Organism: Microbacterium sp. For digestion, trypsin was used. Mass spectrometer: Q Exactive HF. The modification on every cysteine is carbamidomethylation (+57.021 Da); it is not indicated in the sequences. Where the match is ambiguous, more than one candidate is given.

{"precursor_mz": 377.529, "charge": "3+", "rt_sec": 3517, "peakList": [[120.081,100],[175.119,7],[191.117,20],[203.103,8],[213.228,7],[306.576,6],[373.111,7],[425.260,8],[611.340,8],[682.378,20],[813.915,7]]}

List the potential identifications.
FATEAWLHR
Estimated confidence: 0.99

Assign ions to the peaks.
120.081 immonium F | 175.119 y_1+ | 191.117 a_2+ | 425.260 y_3+ | 611.340 y_4+ | 682.378 y_5+

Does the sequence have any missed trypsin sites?
Missed sites: 0.

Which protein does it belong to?
Biotin/lipoate A/B protein ligase family protein (PWF71_15000, A0AAJ5VAB9, Microbacterium maritypicum), residues 339 to 347 (other genes whose proteins hold it: 3).

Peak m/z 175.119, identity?
The ion observed at m/z 175.119 is y_1+. It represents the last residue (R), charge 1+.